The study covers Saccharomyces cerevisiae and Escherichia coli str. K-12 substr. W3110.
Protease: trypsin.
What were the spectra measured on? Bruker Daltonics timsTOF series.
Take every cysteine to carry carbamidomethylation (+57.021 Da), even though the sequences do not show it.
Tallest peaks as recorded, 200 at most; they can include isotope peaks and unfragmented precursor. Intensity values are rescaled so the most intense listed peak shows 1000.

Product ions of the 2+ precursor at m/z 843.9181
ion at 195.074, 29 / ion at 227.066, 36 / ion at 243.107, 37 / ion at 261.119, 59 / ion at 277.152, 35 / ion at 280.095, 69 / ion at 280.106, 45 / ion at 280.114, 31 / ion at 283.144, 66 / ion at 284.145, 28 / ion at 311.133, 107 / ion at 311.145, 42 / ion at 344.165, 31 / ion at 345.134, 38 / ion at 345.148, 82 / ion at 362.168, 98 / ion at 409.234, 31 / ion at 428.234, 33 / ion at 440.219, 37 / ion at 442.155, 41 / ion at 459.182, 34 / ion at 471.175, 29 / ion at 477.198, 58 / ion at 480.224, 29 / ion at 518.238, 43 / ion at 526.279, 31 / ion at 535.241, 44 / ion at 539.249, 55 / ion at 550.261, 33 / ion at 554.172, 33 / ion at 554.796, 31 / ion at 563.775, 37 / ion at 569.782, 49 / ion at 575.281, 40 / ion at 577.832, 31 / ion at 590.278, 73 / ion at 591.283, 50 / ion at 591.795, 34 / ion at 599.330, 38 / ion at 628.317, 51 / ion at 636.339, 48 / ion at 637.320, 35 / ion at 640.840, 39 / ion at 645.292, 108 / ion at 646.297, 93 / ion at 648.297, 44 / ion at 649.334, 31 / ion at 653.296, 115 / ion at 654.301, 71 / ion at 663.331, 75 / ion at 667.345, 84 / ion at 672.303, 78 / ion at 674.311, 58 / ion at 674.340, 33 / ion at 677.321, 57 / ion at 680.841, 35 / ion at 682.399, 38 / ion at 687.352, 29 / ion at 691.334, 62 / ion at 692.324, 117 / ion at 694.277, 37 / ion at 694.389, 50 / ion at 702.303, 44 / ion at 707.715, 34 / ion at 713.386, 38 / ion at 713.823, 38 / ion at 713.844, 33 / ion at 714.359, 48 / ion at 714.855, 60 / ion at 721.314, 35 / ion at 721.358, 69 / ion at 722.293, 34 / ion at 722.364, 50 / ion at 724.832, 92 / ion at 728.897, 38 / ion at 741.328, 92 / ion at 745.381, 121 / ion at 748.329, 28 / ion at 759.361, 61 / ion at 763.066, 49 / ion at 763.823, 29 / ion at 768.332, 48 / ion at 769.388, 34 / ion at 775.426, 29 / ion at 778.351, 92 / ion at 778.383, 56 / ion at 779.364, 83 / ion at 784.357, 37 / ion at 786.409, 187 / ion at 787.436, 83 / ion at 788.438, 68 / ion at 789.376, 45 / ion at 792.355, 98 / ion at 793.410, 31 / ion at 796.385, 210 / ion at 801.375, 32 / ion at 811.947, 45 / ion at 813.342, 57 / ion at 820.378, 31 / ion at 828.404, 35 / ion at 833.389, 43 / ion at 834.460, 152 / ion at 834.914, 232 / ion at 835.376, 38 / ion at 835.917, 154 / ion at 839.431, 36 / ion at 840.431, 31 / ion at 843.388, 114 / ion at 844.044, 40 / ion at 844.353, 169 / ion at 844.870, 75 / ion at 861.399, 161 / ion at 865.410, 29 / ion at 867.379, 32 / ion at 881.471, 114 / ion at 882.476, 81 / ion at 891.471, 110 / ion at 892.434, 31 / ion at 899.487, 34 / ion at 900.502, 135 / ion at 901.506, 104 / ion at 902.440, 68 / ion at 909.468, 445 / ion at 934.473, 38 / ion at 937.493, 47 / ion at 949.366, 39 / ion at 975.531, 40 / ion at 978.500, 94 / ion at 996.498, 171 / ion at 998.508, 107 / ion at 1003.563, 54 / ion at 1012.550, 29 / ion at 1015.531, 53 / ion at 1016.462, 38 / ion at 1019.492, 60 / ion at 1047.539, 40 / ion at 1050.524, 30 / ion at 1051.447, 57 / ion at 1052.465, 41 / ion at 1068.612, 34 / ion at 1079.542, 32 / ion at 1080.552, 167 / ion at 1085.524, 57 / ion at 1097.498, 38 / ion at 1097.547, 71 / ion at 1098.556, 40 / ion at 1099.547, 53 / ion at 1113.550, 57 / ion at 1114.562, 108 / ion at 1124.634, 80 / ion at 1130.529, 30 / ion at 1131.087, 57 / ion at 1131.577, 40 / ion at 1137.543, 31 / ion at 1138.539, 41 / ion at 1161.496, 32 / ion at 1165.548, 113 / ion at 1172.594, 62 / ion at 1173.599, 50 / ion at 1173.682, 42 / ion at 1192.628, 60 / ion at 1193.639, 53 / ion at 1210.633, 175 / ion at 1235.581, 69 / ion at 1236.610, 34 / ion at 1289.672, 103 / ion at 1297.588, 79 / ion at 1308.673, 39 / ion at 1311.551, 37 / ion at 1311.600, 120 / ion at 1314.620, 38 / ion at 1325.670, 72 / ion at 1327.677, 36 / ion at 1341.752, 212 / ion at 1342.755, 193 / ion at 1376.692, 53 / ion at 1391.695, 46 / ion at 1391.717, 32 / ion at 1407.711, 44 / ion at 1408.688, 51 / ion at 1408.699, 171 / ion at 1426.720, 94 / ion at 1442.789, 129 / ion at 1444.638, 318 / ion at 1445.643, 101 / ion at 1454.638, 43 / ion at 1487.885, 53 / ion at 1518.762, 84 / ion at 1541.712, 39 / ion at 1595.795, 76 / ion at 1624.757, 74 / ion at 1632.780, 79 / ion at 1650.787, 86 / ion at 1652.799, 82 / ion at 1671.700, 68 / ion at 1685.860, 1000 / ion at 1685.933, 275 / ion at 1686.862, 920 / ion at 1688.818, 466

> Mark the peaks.
y2 +QN at 261.119, y3 +T at 362.168, y4 +D at 477.198, y5 +L at 590.278, y6 +T at 691.334, y7 +S at 778.351, y12 at 1376.692, b2 +YF at 311.133, b4 +ID at 539.249, b5 +K at 667.345, b6 +E at 796.385, b7 +L at 909.468, b8 +S at 996.498, b9 +T at 1097.547, b10 +L at 1210.633, b11 +D at 1325.670, b11^2 at 663.331, b12 +T at 1426.720, b12^2 at 713.844, y2-H2O at 243.107, y3-NH3 at 345.134, y4-H2O at 459.182, y6-NH3 at 674.311, b5-H2O at 649.334, b6-H2O at 778.383, b6-NH3 at 779.364, b7-H2O at 891.471, b7-NH3 at 892.434, b8-H2O at 978.500, b9-H2O at 1079.542, b10-H2O at 1192.628, b12-H2O at 1408.699, b13-NH3^2 at 769.388, a2 at 283.144, a7 at 881.471, p-H2O^2 at 834.914, a2 iso1 at 284.145, y5 iso1 at 591.283, a7 iso1 at 882.476, b9 iso1 at 1098.556, b10-H2O iso1 at 1193.639

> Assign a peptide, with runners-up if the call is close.
  YFIDKELSTLDTQN	0.99

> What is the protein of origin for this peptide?
Bacterial non-heme ferritin (ftnA, P0A9A0, Escherichia coli), residues 152 to 165.

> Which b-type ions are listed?
b2, b4, b5, b6, b7, b8, b9, b10, b11 and b12.

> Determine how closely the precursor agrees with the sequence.
Error +4.0 ppm vs. calculated m/z 843.9147.